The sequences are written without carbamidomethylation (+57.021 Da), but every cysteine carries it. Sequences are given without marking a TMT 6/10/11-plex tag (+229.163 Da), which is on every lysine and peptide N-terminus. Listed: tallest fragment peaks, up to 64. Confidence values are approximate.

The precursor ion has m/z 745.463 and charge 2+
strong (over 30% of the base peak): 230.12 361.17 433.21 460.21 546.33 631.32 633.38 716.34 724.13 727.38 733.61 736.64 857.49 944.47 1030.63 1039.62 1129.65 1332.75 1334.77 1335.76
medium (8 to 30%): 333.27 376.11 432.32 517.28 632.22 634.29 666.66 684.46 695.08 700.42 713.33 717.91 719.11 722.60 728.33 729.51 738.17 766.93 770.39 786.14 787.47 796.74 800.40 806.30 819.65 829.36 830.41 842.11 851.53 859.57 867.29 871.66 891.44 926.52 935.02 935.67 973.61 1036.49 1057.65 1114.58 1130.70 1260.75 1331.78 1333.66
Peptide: MVGNLLSLGK
Est. probability: 99%
Chemical formula: C61[13C]8H122N14[15N]2O17S
Assignments:
  376.11 y1
  433.21 y2
  546.33 y3
  633.38 y4
  859.57 y6
  973.61 y7
  1030.63 y8
  1129.65 y9
  361.17 b1
  460.21 b2
  517.28 b3
  631.32 b4
  857.49 b6
  944.47 b7
  1057.65 b8
  1114.58 b9
  727.38 b5-NH3
  926.52 b7-H2O
  1039.62 b8-H2O
  333.27 a1
  432.32 a2
  736.64 p-H2O++
  632.22 b4 M+1
  634.29 y4 M+1
  728.33 b5-NH3 M+1
  1130.70 y9 M+1

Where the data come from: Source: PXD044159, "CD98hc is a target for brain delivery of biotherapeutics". Sample: Homo sapiens. Proteins were digested with trypsin. Fragment spectra were generated by CID and measured on Orbitrap Fusion. Low-resolution MS/MS; allow 0.5 m/z on fragment masses.